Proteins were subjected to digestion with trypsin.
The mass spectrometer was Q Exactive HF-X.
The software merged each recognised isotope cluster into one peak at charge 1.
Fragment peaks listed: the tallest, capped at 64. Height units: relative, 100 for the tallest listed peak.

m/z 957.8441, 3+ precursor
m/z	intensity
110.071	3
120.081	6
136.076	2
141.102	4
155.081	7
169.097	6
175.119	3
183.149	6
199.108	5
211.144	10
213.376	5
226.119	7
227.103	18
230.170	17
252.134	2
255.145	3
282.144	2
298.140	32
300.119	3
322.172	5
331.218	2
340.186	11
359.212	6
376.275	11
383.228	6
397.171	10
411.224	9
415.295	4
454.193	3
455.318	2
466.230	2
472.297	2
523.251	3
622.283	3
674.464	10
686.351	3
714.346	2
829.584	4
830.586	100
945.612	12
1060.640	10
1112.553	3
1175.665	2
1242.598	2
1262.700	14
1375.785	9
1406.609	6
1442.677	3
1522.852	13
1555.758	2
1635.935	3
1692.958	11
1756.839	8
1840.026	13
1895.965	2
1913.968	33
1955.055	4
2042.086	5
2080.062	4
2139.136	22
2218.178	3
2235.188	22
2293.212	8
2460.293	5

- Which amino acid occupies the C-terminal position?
  Lysine, K.

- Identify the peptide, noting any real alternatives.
  IPEAPAGPPSDFGLFLSDDDPK[+229.1629]K[+229.1629] 99%

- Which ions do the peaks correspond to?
  120.081: F immonium, 141.102: internal AP-28, 155.081: internal GP, 169.097: internal AP, 183.149: a2, 199.108: internal PE-28, 211.144: b2, 226.119: internal PAG, 227.103: internal PE, 230.170: tag ion, 252.134: internal GPP, 282.144: internal PPS, 298.140: internal PEA, 300.119: internal PSD, 322.172: b3-18, 340.186: b3, 376.275: y1, 383.228: a4, 397.171: internal PPSD, 411.224: b4, 455.318: internal PK[+229.1629], 466.230: internal PEAPA, 523.251: internal PEAPAG, 830.586: y3, 945.612: y4, 1060.640: y5, 1175.665: y6, 1262.700: y7, 1375.785: y8, 1522.852: y9, 1635.935: y10, 1692.958: y11, 1840.026: y12, 1955.055: y13, 2042.086: y14, 2139.136: y15, 2218.178: y16-18, 2293.212: y17